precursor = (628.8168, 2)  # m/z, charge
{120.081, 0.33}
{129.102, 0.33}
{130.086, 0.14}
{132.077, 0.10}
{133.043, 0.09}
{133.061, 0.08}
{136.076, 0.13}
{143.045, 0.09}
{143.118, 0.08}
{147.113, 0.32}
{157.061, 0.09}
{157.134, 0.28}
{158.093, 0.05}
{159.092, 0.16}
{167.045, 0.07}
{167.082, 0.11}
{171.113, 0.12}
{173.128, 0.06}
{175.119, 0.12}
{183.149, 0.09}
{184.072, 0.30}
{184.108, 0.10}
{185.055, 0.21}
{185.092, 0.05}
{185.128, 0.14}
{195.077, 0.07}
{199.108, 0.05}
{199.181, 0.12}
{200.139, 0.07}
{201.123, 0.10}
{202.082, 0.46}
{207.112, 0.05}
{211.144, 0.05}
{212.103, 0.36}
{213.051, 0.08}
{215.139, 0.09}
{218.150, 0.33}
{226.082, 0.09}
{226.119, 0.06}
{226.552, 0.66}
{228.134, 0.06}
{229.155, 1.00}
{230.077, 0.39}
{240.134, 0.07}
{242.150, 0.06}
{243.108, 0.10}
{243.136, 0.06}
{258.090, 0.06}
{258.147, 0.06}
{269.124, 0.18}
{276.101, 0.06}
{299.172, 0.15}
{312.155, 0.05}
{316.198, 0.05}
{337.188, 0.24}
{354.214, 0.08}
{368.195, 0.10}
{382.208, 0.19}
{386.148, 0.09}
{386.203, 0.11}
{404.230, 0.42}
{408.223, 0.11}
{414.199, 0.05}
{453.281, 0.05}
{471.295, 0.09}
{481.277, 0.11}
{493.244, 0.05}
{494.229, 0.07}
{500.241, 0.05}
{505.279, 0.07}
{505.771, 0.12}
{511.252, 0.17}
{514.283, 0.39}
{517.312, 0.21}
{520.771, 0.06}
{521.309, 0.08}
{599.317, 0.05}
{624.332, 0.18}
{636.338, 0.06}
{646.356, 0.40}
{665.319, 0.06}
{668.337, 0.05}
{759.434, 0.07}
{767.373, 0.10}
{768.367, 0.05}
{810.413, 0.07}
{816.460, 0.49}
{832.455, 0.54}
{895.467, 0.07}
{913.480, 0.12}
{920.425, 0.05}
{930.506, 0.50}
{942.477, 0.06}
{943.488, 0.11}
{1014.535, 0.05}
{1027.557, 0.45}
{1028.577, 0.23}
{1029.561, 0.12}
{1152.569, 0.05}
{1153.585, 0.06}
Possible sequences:
  NDPNGIEIWAK - 0.99
Elemental formula: C56H85N15O18; Monoisotopic mass: 1255.6197 Da; Error: -0.5 ppm; Explained intensity: 41%; Bond coverage: 9 of 10; Source protein: Tetratricopeptide repeat protein (CBS1_03950, A0ABX5QR68); Taxon: Fervidobacterium changbaicum; Observed mass: 1255.619 Da
Marked peaks: 129.102 y1-H2O; 130.086 y1-NH3; 147.113 y1; 159.092 Imm-W; 200.139 y2-H2O; 201.123 y2-NH3; 202.082 a2; 213.051 b2-NH3; 218.150 y2; 230.077 b2; 269.124 internal PNG; 382.208 internal PNGI; 404.230 y3; 414.199 internal NGIE; 505.279 y9-H2O^2+; 505.771 y9-NH3^2+; 511.252 internal PNGIE; 514.283 y9^2+; 517.312 y4; 624.332 internal PNGIEI; 646.356 y5; 759.434 y6; 816.460 y7; 913.480 y8-NH3; 930.506 y8; 1027.557 y9

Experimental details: Sample source (organism): Fervidobacterium changbaicum. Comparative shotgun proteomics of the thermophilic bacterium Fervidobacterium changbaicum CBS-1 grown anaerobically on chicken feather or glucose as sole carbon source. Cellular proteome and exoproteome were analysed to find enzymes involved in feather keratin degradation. Sample conditions: strain: CBS-1; genome: CP026721. Digested with trypsin. Tandem mass spectra were obtained on Orbitrap Exploris 480.